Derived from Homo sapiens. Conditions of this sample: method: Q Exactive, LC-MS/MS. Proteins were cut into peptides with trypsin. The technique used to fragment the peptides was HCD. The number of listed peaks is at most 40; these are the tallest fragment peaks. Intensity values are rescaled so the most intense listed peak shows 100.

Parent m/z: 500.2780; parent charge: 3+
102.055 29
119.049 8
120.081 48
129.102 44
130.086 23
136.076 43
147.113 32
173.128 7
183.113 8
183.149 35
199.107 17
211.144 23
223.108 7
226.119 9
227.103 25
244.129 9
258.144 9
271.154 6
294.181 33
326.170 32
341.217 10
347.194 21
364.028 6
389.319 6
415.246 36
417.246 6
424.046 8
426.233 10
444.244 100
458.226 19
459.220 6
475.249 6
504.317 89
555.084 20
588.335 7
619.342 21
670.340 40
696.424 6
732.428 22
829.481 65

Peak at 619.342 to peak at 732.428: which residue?
Peak-to-peak difference 113.086; matches leucine or isoleucine (L/I), residue mass 113.084.

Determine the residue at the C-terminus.
K (lysine).

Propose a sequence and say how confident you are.
KN(+0.98)SIPEPIDPLFK, very high, 99%

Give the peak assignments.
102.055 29 immonium E
119.049 8 ?
120.081 48 immonium F
129.102 44 y1-H2O
130.086 23 y1-NH3
136.076 43 ?
147.113 32 y1
173.128 7 ?
183.113 8 ?
183.149 35 int. IP-CO
199.107 17 ?
211.144 23 int. IP
223.108 7 ?
226.119 9 b2-H2O
227.103 25 b2-NH3
244.129 9 b2
258.144 9 ?
271.154 6 b5++
294.181 33 y2
326.170 32 int. PID
341.217 10 ?
347.194 21 ?
364.028 6 ?
389.319 6 ?
415.246 36 y7++
417.246 6 ?
424.046 8 ?
426.233 10 b4-H2O
444.244 100 b4
458.226 19 ?
459.220 6 ?
475.249 6 ?
504.317 89 y4
555.084 20 ?
588.335 7 ?
619.342 21 y5
670.340 40 b6
696.424 6 ?
732.428 22 y6
829.481 65 y7

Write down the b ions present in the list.
b2, b4, b5 and b6.